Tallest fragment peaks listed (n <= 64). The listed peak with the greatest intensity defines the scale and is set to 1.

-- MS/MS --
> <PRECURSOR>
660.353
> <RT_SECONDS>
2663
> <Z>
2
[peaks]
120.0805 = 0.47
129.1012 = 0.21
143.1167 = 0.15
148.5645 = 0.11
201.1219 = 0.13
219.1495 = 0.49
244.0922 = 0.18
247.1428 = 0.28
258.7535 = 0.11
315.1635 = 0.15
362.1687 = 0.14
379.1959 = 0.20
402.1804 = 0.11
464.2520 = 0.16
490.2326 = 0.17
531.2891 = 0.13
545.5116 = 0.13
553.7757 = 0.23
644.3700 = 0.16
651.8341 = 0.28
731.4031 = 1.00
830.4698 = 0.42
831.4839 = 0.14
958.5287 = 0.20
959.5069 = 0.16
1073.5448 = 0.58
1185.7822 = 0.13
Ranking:
1) VFDQVSLENLR, probability 99%
Matched intensity: 72%
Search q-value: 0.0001
Taxon: Caenorhabditis elegans
Observed mass: 1318.691 Da
Order taken from the database: V1-F2, E8-R11
Peak identities:
mz,ion
531.2891,y4
644.3700,y5
731.4031,y6
830.4698,y7
958.5287,y8
1073.5448,y9
247.1428,b2
362.1687,b3
490.2326,b4
219.1495,a2
651.8341,precursor-NH3++
201.1219,internal SL
244.0922,internal DQ
315.1635,internal QVS
120.0805,immonium F

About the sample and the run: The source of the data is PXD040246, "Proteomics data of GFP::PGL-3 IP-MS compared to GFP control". The origin of the sample is Caenorhabditis elegans. Recorded for this sample: material: embryos; treatment: heat stress (26 °C); extract: GFP-Trap immunoprecipitation. The protease used was trypsin. Data were collected with HCD fragmentation on Orbitrap Exploris 480.